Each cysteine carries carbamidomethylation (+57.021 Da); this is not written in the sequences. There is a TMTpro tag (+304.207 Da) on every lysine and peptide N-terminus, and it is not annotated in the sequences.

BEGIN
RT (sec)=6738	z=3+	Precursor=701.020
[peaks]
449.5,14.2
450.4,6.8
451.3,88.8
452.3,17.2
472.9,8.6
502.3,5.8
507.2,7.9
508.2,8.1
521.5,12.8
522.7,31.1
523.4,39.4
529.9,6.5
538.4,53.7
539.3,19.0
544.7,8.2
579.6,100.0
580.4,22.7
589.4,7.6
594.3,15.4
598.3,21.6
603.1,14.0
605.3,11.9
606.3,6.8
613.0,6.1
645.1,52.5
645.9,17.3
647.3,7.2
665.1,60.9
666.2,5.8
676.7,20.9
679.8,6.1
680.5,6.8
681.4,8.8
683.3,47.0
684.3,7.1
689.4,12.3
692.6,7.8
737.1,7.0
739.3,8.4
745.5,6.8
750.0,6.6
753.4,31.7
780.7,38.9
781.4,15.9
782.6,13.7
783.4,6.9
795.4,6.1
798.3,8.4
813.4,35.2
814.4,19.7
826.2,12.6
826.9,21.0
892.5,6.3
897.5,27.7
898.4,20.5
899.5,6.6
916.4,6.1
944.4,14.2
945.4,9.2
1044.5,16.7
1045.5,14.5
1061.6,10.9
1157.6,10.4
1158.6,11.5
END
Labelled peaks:
ion	m/z
y1 +K	451.3
y2 +S	538.4
y4 +DC	813.4
y5 +M	944.4
y5^2	472.9
y7^2 +FL	603.1
b4	798.3
b5 +V	897.5
b6 +F	1044.5
b6^2	522.7
b7 +L	1157.6
b7^2	579.6
b8^2 +M	645.1
b11^2 +DCS	826.2
y3-NH3	681.4
y4-H2O	795.4
y1+i	452.3
y2+i	539.3
y4+i	814.4
b5+i	898.4
y5+i	945.4
Top hit: CGEFVFLMDCSK [99%]
Chemical formula: C80[13C]14H147N17[15N]4O26S3
Calculated monoisotopic mass: 2100.0339 Da
Bond coverage: 7 of 11
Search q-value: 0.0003
Protein: von Willebrand factor A domain-containing protein 5A (Vwa5al1, D4A1U8)
Residues: 396-407

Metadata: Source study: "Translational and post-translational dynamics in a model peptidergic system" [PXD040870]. Sample from Rattus norvegicus. The sample: strain: Sprague Dawley; material: supraoptic nucleus (neuronal cell bodies); group: treatments mixed within TMT plex: control and 48 h water deprivation; fraction: 12. Proteins were proteolysed with trypsin. The peptide ions were fragmented by CID; the mass spectrometer was Orbitrap Fusion Lumos. Fragments were measured at unit resolution, so match them within 0.5 m/z.